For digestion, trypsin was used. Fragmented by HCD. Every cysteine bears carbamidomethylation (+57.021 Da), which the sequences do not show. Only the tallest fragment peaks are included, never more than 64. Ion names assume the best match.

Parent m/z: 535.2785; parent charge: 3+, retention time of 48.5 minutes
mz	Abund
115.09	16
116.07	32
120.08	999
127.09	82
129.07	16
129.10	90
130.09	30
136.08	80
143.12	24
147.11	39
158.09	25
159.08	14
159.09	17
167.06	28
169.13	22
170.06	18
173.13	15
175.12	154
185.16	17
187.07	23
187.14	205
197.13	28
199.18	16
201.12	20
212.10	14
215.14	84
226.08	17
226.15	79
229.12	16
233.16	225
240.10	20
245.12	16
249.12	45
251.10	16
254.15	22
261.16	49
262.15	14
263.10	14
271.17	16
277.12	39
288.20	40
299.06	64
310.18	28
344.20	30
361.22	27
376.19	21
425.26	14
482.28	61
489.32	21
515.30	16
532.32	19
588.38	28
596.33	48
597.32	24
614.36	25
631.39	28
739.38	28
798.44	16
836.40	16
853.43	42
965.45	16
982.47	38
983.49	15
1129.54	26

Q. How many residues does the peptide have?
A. It has 13 residues.

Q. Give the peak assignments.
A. {"y1": 175.12, "y2": 288.20, "y3": 425.26, "y4": 482.28, "y5": 596.33, "y6": 739.38, "y7": 853.43, "y8": 982.47, "y9": 1129.54, "b2": 261.16, "y1-17": 158.09, "y2-17": 271.17, "y7-17": 836.40, "y8-17": 965.45, "b3-18": 344.20, "a2": 233.16, "internal-LT-28": 187.14, "internal-LT-18": 197.13, "internal-LT": 215.14, "internal-FE-28": 249.12, "internal-FE": 277.12, "F immonium": 120.08}

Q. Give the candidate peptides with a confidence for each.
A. FLTLFENE(+14.02)NGHIR (0.90)